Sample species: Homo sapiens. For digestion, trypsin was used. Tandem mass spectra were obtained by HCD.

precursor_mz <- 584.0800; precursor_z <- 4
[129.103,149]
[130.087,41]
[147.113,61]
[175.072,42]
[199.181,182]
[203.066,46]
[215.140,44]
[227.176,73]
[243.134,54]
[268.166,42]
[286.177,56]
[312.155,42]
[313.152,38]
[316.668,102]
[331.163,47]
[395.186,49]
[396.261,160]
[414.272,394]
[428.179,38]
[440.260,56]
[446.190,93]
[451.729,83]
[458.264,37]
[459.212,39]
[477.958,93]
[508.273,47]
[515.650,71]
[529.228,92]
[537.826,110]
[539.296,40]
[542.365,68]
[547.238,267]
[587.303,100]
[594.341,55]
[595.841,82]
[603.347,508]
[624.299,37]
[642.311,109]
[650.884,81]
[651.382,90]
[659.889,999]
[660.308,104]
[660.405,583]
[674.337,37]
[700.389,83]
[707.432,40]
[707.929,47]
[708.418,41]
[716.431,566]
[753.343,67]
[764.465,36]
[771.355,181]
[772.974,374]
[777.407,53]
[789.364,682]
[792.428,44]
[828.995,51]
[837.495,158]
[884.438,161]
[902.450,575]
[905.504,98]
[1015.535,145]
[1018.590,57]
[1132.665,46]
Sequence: DSKDTLELLLMNRYVKPGLK, 99%
Modifications: none; Molecular formula: C104H177N27O31S; Calculated monoisotopic mass: 2332.2825 Da; Source protein: Ankyrin repeat domain-containing protein 49 (ANKRD49, Q8WVL7); Location: 186-205; Organism: Homo sapiens; Order not shown by the fragments: D1-S2, N12-V15, P17-L19
Assigned peaks:
* 659.889 = y11^2
* 789.364 = b7
* 902.450 = b8
* 716.431 = y12^2
* 603.347 = y10^2
* 414.272 = y4
* 772.974 = y13^2
* 547.238 = b5
* 199.181 = internal LL-CO
* 771.355 = b7-H2O
* 884.438 = b8-H2O
* 396.261 = y4-H2O
* 837.495 = y14^2
* 129.103 = y1-H2O
* 1015.535 = b9
* 537.826 = y9^2
* 642.311 = b6-H2O
* 477.958 = y12^3
* 446.190 = b4
* 529.228 = b5-H2O
* 651.382 = y11-NH3^2
* 451.729 = b8^2
* 227.176 = internal LL
* 515.650 = y13^3
* 542.365 = y5
* 147.113 = y1
* 440.260 = y11^3
* 243.134 = internal LE
* 395.186 = b7^2
* 331.163 = b3
* 508.273 = b9^2
* 203.066 = b2
* 215.140 = internal TL
* 268.166 = internal PGL
* 175.072 = a2
* 130.087 = y1-NH3
* 459.212 = internal DTLE
* 428.179 = b4-H2O
* 313.152 = b3-H2O
* 458.264 = internal KDTL
* 764.465 = y13-NH3^2